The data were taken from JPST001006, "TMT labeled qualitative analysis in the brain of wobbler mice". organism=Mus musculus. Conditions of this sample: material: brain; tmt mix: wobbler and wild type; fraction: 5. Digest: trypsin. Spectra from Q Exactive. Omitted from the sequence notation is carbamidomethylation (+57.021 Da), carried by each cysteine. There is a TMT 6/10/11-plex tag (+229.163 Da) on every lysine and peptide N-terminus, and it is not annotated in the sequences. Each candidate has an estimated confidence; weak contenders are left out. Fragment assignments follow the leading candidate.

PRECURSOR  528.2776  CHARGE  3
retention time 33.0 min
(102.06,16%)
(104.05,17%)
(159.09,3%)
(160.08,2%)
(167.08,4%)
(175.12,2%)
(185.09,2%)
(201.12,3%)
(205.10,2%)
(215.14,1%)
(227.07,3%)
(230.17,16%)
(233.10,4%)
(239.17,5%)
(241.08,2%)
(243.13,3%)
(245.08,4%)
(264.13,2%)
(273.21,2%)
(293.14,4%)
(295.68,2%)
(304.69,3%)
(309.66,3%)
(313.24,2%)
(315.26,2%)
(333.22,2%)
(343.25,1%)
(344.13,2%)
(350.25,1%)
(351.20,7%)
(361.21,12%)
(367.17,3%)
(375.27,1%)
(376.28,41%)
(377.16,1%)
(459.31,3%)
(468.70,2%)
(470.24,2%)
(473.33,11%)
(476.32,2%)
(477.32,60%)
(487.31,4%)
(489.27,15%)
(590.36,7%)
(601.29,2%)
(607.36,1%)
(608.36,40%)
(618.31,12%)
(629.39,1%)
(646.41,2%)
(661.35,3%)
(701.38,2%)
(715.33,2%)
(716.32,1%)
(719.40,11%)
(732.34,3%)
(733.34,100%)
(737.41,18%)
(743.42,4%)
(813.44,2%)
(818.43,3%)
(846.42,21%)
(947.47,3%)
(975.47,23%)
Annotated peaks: 102.06 -> imm E, 104.05 -> imm M, 205.10 -> internal MT-CO, 215.14 -> internal IE-CO, 227.07 -> internal ED-H2O, 230.17 -> intact tag, 233.10 -> internal MT, 239.17 -> y(2) 2+, 243.13 -> internal IE, 245.08 -> internal ED, 295.68 -> y(3)-H2O 2+, 304.69 -> y(3) 2+, 333.22 -> a(1), 361.21 -> b(1), 376.28 -> y(1), 459.31 -> y(2)-H2O, 477.32 -> y(2), 489.27 -> b(2), 590.36 -> y(3)-H2O, 601.29 -> b(3)-NH3, 608.36 -> y(3), 618.31 -> b(3), 715.33 -> b(4)-H2O, 716.32 -> b(4)-NH3, 719.40 -> y(4)-H2O, 733.34 -> b(4), 737.41 -> y(4), 818.43 -> a(5), 846.42 -> b(5), 947.47 -> a(6), 975.47 -> b(6)
Best hit: MQEDIEMTK - 99%
Modifications: only the fixed ones
Elemental formula: C61[13C]8H117N13[15N]2O22S2
Calculated mass: 1581.8148 Da
Error: -2.4 ppm
Matched intensity: 84%
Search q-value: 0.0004
Residues whose order the peaks leave open: none